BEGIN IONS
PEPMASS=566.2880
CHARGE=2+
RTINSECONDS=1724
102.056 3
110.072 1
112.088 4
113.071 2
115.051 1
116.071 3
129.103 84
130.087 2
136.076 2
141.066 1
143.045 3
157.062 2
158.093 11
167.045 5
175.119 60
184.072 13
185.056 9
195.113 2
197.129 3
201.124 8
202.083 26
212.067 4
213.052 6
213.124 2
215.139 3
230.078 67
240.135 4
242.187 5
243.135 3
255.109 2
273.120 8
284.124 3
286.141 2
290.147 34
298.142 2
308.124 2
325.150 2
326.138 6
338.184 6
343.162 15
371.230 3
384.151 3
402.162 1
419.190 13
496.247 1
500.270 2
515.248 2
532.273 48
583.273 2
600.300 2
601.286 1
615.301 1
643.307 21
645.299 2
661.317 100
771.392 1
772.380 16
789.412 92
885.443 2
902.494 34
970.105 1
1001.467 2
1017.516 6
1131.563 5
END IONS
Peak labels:
- y_1, 175.119
- y_2, 290.147
- y_3, 419.190
- y_4, 532.273
- y_5, 661.317
- y_6, 789.412
- y_7, 902.494
- y_8, 1017.516
- b_2, 230.078
- b_3, 343.162
- b_5, 600.300
- y_1-NH3, 158.093
- y_2-NH3, 273.120
- y_3-NH3, 402.162
- y_4-NH3, 515.248
- y_5-H2O, 643.307
- y_6-NH3, 772.380
- b_2-H2O, 212.067
- b_2-NH3, 213.052
- b_3-H2O, 325.150
- b_3-NH3, 326.138
- b_5-NH3, 583.273
- a_2, 202.083
- p, 1131.563
- int. EL-CO, 215.139
- int. LK, 242.187
- int. EL, 243.135
- int. LKE, 371.230
- int. KELE, 500.270
- imm(E), 102.056
- imm(R-NH3), 112.088
Top hit: NDLKELEDR [0.99]
Elemental formula: C46H78N14O19
Calculated monoisotopic mass: 1130.5568 Da
Error: +4.1 ppm
Matched intensity: 77%

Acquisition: The sample: material: cell pellet. The proteins had been digested by trypsin. The mass spectrometer was Q Exactive.